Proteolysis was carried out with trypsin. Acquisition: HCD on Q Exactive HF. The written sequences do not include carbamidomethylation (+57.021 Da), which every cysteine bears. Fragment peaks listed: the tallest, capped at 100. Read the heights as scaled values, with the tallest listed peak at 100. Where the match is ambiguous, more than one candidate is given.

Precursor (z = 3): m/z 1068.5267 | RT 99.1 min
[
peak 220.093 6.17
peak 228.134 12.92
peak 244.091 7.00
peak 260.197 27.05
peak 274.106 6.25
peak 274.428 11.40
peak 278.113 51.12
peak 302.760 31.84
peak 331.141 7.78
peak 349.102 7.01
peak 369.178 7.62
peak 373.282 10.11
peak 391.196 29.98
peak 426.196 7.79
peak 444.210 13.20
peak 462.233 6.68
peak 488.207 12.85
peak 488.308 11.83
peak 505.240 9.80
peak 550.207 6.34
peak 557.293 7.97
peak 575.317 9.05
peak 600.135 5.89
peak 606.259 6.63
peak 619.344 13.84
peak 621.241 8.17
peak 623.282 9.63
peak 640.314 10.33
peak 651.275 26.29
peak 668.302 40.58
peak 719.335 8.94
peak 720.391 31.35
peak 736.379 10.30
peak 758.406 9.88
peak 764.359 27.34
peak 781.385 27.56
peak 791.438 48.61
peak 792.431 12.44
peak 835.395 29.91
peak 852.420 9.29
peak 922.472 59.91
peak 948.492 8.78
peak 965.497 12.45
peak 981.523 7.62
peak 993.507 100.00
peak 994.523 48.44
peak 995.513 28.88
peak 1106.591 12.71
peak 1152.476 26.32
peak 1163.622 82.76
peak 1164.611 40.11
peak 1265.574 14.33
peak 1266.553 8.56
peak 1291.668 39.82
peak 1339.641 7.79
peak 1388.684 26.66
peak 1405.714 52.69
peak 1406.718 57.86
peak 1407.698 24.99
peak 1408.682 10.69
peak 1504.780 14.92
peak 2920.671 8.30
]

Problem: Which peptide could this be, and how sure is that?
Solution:
  YNLNYIALDGTIGCMVNGAGLAMATMDIIK: 0.99

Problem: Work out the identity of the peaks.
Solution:
- y2, 260.20
- y3, 373.28
- y4, 488.31
- y5, 619.34
- y6, 720.39
- y7, 791.44
- y8, 922.47
- y9, 993.51
- y10, 1106.59
- y11, 1163.62
- y13, 1291.67
- y14, 1405.71
- y15, 1504.78
- b2, 278.11
- b3, 391.20
- b4, 505.24
- b5, 668.30
- b6, 781.39
- b7, 852.42
- b8, 965.50
- y14-NH3, 1388.68
- b4-NH3, 488.21
- b5-NH3, 651.28
- b6-NH3, 764.36
- b7-NH3, 835.40
- b8-NH3, 948.49
- NL internal, 228.13
- IGC internal, 331.14
- NYIA internal, 462.23
- y14 iso1, 1406.72

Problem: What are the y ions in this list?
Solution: y2, y3, y4, y5, y6, y7, y8, y9, y10, y11, y13, y14 and y15.

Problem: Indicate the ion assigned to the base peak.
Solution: The ion y9 gives the peak at m/z 993.507; it corresponds to the last 9 residues (AMATMDIIK), charge 1+.

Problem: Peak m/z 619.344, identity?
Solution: m/z 619.344 = y5; the last 5 residues (MDIIK), charge 1+.

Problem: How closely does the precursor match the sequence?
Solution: Against the calculated m/z of 1068.5251, the error is +1.5 ppm.